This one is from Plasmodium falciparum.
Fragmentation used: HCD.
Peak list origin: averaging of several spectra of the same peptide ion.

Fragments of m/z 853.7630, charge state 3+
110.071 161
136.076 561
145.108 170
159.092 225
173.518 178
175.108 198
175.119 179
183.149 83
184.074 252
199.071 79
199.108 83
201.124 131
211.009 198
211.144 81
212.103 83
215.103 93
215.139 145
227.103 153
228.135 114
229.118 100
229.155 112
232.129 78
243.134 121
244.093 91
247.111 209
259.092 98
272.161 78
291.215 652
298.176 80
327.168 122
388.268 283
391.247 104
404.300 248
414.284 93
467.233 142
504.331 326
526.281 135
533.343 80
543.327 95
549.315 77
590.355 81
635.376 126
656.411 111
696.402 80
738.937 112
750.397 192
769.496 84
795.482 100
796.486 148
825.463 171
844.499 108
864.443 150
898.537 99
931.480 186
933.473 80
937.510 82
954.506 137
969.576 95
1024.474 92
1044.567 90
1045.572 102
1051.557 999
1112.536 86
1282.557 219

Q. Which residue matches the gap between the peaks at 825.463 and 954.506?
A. Difference 129.043, in line with glutamate (E) (residue mass 129.043).

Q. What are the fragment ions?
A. 175.119 y1+ +R; 549.315 y4+ +NFI; 825.463 y6+ +YL; 954.506 y7+ +E; 1051.557 y8+ +P; 526.281 y8++; 391.247 b2+ +[iTRAQ4plex]-VF; 504.331 b3+ +I; 635.376 b4+ +M; 750.397 b5+ +D; 864.443 b6+ +N; 1024.474 b7+ +C[Carbamidomethyl]; 1282.557 b9+ +EE; 136.076 immonium Y; 145.108 whole tag

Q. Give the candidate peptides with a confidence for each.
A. [iTRAQ4plex]-VFIMDNC[Carbamidomethyl]EELIPEYLNFIR
Posterior probability: 0.99

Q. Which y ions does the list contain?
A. y1, y4, y6, y7 and y8.